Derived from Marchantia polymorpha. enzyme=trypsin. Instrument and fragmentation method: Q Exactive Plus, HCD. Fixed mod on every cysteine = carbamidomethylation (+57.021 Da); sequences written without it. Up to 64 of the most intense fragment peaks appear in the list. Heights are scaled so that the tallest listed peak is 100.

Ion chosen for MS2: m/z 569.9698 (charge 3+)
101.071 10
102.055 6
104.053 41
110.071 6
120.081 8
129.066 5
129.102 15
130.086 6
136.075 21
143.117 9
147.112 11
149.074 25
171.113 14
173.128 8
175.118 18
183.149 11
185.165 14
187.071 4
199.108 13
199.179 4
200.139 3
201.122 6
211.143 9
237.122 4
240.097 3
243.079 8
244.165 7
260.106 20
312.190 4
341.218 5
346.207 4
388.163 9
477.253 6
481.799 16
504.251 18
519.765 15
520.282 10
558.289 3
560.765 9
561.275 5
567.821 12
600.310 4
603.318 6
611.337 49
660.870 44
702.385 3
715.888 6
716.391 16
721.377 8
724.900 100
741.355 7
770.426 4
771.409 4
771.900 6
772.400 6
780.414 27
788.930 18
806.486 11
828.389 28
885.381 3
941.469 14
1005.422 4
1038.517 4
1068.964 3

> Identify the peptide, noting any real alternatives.
MQQVSGDRPPPNLLR - 0.99

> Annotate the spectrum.
724.900  y13²⁺
611.337  y11²⁺
660.870  y12²⁺
104.053  imm. M
780.414  y14-NH3²⁺
260.106  b2
788.930  y14²⁺
175.118  y1
716.391  y13-NH3²⁺
481.799  y8²⁺
567.821  y10²⁺
806.486  y7
101.071  imm. Q
388.163  b3
243.079  b2-NH3
715.888  y13-H2O²⁺
341.218  int. NLL
885.381  b8-NH3

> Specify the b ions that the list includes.
b2 and b3.

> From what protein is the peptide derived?
SEC7 domain-containing protein (Mp_7g11590, A0AAF6BYG9), residues 1660 to 1674 (shared; other genes: 1).

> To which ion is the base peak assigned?
m/z: 724.900 | Ion: y13²⁺ | Description: the last 13 residues (QVSGDRPPPNLLR), charge 2+